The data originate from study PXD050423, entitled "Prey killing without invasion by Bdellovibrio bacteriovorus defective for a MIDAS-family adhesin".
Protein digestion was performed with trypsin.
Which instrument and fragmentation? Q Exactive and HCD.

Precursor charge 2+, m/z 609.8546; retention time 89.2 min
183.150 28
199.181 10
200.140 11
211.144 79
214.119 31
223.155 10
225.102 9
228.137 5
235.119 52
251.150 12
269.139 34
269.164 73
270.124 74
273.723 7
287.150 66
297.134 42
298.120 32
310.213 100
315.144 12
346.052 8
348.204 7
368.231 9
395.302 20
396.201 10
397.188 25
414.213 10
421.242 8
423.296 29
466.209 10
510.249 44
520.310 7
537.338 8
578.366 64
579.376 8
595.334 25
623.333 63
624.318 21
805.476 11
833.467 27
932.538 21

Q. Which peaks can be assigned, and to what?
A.
183.150	internal-LP-CO
211.144	internal-LP
214.119	internal-VN
251.150	y2-H2O
269.164	y2
287.150	a2
297.134	b2-H2O
298.120	b2-NH3
310.213	internal-PLV
315.144	b2
368.231	y3
396.201	b3-H2O
397.188	b3-NH3
414.213	b3
423.296	internal-LPLV
510.249	b4-H2O
578.366	y5
623.333	b5-H2O
624.318	b5-NH3
833.467	b7-H2O
932.538	b8-H2O

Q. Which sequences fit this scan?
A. QWVNLPLVLH (prob. 99%)

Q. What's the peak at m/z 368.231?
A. Assignment for m/z 368.231: y3, i.e. the last 3 residues (VLH), charge 1+.